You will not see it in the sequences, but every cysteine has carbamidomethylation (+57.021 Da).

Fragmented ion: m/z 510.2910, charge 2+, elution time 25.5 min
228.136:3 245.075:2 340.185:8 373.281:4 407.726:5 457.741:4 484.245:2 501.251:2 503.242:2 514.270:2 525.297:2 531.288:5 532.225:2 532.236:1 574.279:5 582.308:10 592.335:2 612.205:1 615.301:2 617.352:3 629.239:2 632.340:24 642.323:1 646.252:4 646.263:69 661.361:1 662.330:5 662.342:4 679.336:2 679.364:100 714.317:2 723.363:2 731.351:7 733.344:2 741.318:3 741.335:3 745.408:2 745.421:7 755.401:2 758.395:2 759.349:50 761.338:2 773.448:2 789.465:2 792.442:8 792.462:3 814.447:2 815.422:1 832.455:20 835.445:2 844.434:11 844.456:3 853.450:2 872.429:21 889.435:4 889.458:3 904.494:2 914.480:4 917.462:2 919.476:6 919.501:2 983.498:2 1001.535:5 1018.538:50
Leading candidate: LNIPGGHGVR 90%
Mods: none | Molecular formula: C44H74N16O12 | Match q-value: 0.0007 | Neutral mass: 1018.567 Da | Stretches of unproven order: L1-N2, G6-R10
Peak annotations:
679.36 → y7
582.31 → y6
340.19 → y7++
792.44 → y8
662.34 → y7-NH3
889.46 → y9-NH3
228.14 → b2
525.30 → y5
Probable second peptide in the scan: TSSITNEIR, 2+, precursor 510.77. Ions: y4 531.29, y5 632.34, y6 745.42, y7 832.46

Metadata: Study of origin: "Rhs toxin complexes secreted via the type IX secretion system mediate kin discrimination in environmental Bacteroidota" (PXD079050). This one is from Chryseobacterium nematophagum. Conditions of this sample: material: culture supernatant (secreted proteins); genotype: wild type; time: overnight culture; extract: TCA precipitation. The proteins had been digested by trypsin. Instrument for these spectra: timsTOF HT.